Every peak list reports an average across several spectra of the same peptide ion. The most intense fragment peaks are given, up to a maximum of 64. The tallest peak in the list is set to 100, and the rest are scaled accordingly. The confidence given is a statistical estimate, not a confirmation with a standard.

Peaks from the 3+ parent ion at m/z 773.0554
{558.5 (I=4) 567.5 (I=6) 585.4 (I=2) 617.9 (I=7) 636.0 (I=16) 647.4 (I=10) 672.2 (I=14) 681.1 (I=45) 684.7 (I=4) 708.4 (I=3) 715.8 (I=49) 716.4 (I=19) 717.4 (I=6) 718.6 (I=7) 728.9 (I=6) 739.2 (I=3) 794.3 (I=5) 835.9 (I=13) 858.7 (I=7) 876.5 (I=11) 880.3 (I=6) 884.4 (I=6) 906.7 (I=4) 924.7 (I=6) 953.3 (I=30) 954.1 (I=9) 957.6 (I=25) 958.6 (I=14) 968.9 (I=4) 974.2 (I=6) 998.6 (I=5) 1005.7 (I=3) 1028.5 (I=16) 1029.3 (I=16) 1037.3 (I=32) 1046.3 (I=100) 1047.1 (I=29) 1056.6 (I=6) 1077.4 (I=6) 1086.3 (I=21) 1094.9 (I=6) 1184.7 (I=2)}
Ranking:
* LLGEGDKEDVKEKNDEQKDK (confidence 99%)
Molecular formula: C96H161N27O39 | Bonds covered: 11 of 19
Explained peaks:
mz,ion
585.4,b6
636.0,y16^3
647.4,y5
672.2,y11-H2O^2
681.1,y11^2
835.9,b15^2
876.5,y7
924.7,y15^2
953.3,y16^2
957.6,b9
958.6,b9 13C
1028.5,b18^2
1037.3,y18-H2O^2
1046.3,y18^2
1056.6,b10
1086.3,b19^2
1184.7,b11

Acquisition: The sample was sourced from Plasmodium falciparum. Which fragmentation method? CID. MS2 resolution: low (0.5 m/z tolerance).